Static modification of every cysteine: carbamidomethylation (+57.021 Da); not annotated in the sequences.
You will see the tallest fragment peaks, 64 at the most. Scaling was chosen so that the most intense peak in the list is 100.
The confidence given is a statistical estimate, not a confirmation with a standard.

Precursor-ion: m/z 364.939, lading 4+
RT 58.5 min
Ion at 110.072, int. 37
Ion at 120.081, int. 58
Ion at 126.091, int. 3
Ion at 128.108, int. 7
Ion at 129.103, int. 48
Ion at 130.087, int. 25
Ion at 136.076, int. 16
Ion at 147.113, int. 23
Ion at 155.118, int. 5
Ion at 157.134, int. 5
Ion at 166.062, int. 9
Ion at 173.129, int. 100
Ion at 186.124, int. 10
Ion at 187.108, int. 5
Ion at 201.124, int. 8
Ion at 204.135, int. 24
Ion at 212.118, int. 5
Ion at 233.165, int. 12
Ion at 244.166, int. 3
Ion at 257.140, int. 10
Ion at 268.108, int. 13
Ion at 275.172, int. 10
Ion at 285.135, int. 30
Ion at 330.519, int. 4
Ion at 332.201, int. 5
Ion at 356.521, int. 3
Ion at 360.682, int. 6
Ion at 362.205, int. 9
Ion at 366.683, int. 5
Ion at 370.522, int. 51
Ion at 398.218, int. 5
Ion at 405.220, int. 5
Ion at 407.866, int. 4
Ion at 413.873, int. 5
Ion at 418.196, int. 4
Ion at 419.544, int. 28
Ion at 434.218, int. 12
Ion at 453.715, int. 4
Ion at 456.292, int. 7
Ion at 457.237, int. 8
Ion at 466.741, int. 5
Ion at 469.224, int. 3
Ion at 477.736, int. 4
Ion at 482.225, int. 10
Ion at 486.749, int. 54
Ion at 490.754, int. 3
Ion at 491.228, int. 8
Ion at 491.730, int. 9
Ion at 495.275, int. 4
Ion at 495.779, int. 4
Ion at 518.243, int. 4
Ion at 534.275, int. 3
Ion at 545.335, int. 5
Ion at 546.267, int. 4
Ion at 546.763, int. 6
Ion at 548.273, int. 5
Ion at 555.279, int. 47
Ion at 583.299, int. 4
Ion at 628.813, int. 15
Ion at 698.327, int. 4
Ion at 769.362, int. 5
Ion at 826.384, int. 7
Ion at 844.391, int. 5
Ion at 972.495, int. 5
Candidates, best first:
  SLFHYRQYSAGK, 0.99
Elemental formula: C67H97N19O18; Matched intensity: 76%; Cleavages seen: 10 of 11; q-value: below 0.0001; Protein's organism: Mus musculus; Neutral mass: 1455.727 Da
Peak assignments: {"147.113": "y1", "204.135": "y2", "275.172": "y3", "362.205": "y4", "405.220": "y7++", "972.495": "y8", "486.749": "y8++", "555.279": "y9++", "370.522": "y9+++", "628.813": "y10++", "419.544": "y10+++", "457.237": "y11+++", "201.124": "b2", "466.741": "b7++", "548.273": "b8++", "129.103": "y1-H2O", "130.087": "y1-NH3", "186.124": "y2-H2O", "187.108": "y2-NH3", "546.763": "y9-NH3++", "173.129": "a2", "360.682": "p-NH3++++", "257.140": "internal-FH-CO", "285.135": "internal-FH", "398.218": "internal-LFH", "110.072": "imm(H)", "120.081": "imm(F)", "136.076": "imm(Y)"}

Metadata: Sample species: Mus musculus. Sample conditions: material: primary hepatocytes; genotype: liver-specific Cluh knockout. The protein sample was treated with trypsin for digestion. The spectra come from Q Exactive, and fragmentation was by HCD.